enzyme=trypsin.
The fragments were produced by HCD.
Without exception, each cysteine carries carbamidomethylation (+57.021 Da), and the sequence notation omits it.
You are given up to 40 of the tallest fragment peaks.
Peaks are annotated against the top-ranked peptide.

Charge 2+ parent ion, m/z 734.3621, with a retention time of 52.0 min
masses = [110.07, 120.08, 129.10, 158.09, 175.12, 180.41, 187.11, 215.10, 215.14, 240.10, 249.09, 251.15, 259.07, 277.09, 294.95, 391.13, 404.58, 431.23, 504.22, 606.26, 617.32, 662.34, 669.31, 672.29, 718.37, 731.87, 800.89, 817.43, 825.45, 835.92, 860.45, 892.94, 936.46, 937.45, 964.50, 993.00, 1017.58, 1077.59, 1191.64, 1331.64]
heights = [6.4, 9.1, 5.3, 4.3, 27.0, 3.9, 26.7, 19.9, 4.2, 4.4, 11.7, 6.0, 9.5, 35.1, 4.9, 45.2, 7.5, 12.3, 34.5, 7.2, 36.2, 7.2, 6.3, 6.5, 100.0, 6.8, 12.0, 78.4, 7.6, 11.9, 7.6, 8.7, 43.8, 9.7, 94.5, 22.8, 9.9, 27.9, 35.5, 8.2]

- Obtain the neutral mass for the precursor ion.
  The calculation (m/z − 1.00728) × 2 returns 1466.710 Da.

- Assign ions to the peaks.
  y1 at 175.12 | y3 at 431.23 | y4 at 617.32 | y5 at 718.37 | y6 at 817.43 | y7 at 964.50 | y8 at 1077.59 | y9 at 1191.64 | b2 at 277.09 | b3 at 391.13 | b4 at 504.22 | y1-NH3 at 158.09 | b2-H2O at 259.07 | a2 at 249.09 | immonium F at 120.08

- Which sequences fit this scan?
  M[Oxidation]ENLFVTWQQR (very high, 99%)

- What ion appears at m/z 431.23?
  That's y3 at m/z 431.23, in other words the last 3 residues (QQR), charge 1+.

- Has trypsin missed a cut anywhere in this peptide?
  Zero.